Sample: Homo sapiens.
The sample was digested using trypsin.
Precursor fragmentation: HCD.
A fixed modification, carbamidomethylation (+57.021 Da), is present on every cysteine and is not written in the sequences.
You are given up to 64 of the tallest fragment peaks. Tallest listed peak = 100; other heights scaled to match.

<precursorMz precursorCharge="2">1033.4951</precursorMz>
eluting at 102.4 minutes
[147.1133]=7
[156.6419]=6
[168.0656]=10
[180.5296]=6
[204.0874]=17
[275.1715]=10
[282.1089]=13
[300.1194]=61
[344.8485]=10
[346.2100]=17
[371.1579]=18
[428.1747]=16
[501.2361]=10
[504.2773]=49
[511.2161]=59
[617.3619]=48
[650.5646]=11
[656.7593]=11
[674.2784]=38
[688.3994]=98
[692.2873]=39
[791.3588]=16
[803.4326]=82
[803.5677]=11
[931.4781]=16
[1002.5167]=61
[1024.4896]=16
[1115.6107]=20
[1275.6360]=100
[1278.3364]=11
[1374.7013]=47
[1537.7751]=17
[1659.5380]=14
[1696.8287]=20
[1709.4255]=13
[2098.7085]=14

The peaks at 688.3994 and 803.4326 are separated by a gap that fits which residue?
The separation is 115.0332, consistent with asparagine (N) with deamidation at residue mass 115.0269.

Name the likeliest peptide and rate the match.
PSDAGTYVCLAQN[+0.9840]ALGTAQK, 0.98

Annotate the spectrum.
y12 (1275.6360); y7 (688.3994); y8 (803.4326); y10 (1002.5167); b3 (300.1194); b6-18 (511.2161); y5 (504.2773); y6 (617.3619); y13 (1374.7013); b7 (692.2873); b7-18 (674.2784); y11 (1115.6107); b4 (371.1579); y3 (346.2100); y14 (1537.7751); b5 (428.1747); p-18^2+ (1024.4896); b8 (791.3588); y9 (931.4781); b3-18 (282.1089); y2 (275.1715); y1 (147.1133)

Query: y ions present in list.
y1, y2, y3, y5, y6, y7, y8, y9, y10, y11, y12, y13 and y14.

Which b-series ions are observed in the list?
b3, b4, b5, b7 and b8.